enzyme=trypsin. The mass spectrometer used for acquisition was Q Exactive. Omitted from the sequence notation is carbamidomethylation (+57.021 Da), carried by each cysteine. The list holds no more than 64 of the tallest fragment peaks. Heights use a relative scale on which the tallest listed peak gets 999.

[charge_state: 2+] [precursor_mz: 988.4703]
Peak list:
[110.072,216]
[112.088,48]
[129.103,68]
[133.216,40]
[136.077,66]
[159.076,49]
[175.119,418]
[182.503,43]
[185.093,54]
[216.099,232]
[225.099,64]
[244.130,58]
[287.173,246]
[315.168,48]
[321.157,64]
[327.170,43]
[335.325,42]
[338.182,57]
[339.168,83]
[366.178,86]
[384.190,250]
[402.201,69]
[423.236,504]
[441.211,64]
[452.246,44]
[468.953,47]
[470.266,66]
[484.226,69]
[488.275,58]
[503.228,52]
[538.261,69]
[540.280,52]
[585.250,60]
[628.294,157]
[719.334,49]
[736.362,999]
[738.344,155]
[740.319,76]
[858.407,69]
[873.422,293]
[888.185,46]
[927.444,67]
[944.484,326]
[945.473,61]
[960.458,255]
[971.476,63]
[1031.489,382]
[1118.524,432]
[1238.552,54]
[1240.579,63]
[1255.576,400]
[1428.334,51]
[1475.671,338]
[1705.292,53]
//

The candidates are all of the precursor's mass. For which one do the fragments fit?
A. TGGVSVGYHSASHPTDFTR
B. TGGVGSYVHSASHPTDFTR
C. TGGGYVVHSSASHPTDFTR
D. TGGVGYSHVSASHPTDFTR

Answer A: TGGVSVGYHSASHPTDFTR. b and y ions matched: 18 for A, 15 for B, 12 for C and 13 for D.

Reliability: 0.99
Annotated peaks: immonium H (110.072), immonium R-NH3 (112.088), immonium Y (136.077), b2 (159.076), y1 (175.119), b3 (216.099), internal-HS (225.099), internal-GVS (244.130), a4 (287.173), b4 (315.168), b5-H2O (384.190), b5 (402.201), y3 (423.236), y4 (538.261), b7-H2O (540.280), y11++ (628.294), y6-NH3 (719.334), y6 (736.362), y13++ (738.344), b9 (858.407), y7 (873.422), b10-H2O (927.444), y8 (960.458), y9 (1031.489), y10 (1118.524), y11-NH3 (1238.552), b13 (1240.579), y11 (1255.576), y13 (1475.671)